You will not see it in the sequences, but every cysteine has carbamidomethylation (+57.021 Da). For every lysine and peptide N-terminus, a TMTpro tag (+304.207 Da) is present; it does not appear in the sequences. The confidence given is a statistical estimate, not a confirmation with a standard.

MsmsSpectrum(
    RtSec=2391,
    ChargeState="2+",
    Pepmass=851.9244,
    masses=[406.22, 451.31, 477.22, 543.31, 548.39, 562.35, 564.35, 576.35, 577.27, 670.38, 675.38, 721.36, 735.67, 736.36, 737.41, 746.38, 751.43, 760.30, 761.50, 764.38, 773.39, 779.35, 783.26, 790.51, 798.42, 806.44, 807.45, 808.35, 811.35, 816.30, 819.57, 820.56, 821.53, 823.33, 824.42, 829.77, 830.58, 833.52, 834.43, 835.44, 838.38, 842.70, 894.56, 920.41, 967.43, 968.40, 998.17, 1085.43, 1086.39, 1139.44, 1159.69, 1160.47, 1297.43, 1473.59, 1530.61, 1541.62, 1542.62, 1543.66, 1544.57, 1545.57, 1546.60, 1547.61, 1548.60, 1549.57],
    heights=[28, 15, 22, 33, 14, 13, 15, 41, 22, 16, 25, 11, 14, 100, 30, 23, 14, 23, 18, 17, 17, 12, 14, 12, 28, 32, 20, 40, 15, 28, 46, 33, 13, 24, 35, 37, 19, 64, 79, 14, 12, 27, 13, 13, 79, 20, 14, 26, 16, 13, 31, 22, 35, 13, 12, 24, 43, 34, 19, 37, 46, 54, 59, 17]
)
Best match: TGTGDIATCYSPR 90%
Molecular formula: C65[13C]7H116N18[15N]2O25S
Calculated monoisotopic mass: 1701.8317 Da
Mass error: +1.5 ppm
Bonds covered: 4 of 12
Protein match: Rho guanine nucleotide exchange factor 12 (ARHGEF12, Q9NZN5)
Taxon: Homo sapiens
Precursor neutral mass: 1701.834 Da
Residues whose order the peaks leave open: G2-T3, G4-D5, I6-A7, T8-R13
Fragment matches: [(736.36, "b5"), (967.43, "y8"), (1297.43, "y12"), (737.41, "b5 iso1"), (406.22, "b1"), (842.70, "parent-18^2"), (968.40, "y8 iso1"), (564.35, "b3"), (783.26, "y6"), (920.41, "b7"), (1139.44, "y10")]

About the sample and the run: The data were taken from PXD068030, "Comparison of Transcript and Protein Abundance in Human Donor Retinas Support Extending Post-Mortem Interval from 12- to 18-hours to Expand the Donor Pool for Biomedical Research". Sample origin: Homo sapiens. Sample details: material: retina (macular punch inferior to fovea); mixed in multiplex: post-mortem interval 12 h and 18 h, 7 donors; fraction: high pH fraction 20% acetonitrile. The digesting enzyme was trypsin. The mass spectrometer used was Orbitrap Eclipse, with CID as the fragmentation method. Fragment masses are of low resolution, good to about 0.5 m/z.